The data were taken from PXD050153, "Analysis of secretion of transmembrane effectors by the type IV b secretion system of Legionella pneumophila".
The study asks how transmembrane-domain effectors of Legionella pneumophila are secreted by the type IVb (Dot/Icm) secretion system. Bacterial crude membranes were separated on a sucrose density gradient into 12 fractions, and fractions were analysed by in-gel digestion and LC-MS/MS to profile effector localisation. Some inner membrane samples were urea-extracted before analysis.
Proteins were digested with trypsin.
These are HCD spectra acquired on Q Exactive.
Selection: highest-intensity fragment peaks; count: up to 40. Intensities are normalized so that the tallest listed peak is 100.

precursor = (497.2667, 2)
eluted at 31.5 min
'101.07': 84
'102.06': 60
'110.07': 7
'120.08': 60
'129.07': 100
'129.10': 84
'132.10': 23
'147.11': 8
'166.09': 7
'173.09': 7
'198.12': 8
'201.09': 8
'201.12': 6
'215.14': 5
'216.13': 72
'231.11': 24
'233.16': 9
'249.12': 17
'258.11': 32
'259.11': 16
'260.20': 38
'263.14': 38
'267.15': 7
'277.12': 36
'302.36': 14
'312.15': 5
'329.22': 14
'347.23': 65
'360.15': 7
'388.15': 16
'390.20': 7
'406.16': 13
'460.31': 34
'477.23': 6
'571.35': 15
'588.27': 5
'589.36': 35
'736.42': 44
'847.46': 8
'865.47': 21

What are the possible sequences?
GAEFEISKL - confident, 99%

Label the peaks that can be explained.
y1+ at 132.10, y2+ at 260.20, y3+ at 347.23, y4+ at 460.31, y5+ at 589.36, y6+ at 736.42, y7+ at 865.47, b2+ at 129.07, b3+ at 258.11, y3-H2O+ at 329.22, y5-H2O+ at 571.35, y7-H2O+ at 847.46, a2+ at 101.07, internal-AE-CO at 173.09, internal-SK-H2O at 198.12, internal-AE at 201.09, internal-IS at 201.12, internal-SK at 216.13, internal-EF-CO at 249.12, internal-EF-H2O at 259.11, internal-EF at 277.12, internal-EFE-H2O at 388.15, internal-FEI at 390.20, internal-EFE at 406.16, internal-FEIS at 477.23, imm(E) at 102.06, imm(F) at 120.08

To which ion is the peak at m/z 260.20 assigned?
It is y2+ at m/z 260.20: the last 2 residues (KL), charge 1+.

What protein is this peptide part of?
DUF945 domain-containing protein (JBK99_07375, A0A4V4P5E0), residues 347 to 355; it is shared, with other genes numbering 6.

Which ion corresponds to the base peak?
Identity of m/z 129.07: b2+ - the first 2 residues (GA), charge 1+.